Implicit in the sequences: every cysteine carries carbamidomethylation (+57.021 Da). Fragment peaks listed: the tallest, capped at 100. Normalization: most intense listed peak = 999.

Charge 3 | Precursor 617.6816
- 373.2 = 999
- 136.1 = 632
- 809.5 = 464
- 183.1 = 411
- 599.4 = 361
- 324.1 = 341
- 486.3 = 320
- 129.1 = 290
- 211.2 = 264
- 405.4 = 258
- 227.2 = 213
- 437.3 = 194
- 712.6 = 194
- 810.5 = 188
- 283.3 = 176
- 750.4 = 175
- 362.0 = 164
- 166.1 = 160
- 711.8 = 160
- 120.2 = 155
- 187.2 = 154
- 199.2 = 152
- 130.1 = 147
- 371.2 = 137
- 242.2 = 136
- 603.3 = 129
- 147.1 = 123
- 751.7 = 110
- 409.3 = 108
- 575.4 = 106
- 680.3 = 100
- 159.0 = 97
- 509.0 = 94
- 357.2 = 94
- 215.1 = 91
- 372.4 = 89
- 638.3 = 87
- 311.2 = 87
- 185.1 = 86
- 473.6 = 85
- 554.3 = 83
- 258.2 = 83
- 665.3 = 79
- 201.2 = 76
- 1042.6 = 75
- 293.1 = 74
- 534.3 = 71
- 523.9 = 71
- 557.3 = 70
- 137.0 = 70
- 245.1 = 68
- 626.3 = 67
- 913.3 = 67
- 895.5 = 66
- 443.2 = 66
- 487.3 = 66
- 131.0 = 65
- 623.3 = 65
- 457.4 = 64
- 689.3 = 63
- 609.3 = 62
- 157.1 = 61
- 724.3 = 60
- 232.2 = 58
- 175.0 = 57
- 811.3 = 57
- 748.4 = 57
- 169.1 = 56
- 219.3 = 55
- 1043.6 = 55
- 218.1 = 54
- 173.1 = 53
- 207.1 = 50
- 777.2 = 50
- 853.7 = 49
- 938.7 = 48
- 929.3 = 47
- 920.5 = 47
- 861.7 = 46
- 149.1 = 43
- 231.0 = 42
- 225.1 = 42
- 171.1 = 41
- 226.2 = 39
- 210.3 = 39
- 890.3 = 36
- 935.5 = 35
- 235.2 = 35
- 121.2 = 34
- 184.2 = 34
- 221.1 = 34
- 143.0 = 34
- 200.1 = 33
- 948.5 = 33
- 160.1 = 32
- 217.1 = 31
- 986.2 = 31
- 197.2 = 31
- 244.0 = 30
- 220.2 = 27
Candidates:
1. LKDVFFYEPIILPEK | 99%
PTMs: none | Calculated monoisotopic mass: 1850.0230 Da | Share of listed intensity explained: 46% | Bonds covered: 11 of 14 | Protein match: Polyketide synthase (pks, Q3L885) | Residues: 2518-2532 | Neutral mass: 1850.023 Da
Labelled peaks: {"y1": 147.1, "y3": 373.2, "y3(2+)": 187.2, "y4": 486.3, "y5": 599.4, "y6": 712.6, "y7": 809.5, "y7(2+)": 405.4, "y8": 938.7, "b2": 242.2, "b3": 357.2, "b5": 603.3, "b6": 750.4, "b7(2+)": 457.4, "b8": 1042.6, "y1-18": 129.1, "y2-18": 258.2, "b2-17": 225.1, "b7-18": 895.5, "a5": 575.4, "imm F": 120.2, "imm Y": 136.1, "y4 13C": 487.3, "y7 13C": 810.5, "b8 13C": 1043.6}

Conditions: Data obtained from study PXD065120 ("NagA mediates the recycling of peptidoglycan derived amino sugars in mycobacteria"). Sample organism: Mycolicibacterium smegmatis. The sample: material: whole cells; medium: Middlebrook 7H9; time: mid-exponential phase (OD600 0.8); genotype: nagA deletion mutant. Protein digestion was performed with trypsin. Acquired on Orbitrap Fusion. Fragment masses are of low resolution, good to about 0.5 m/z.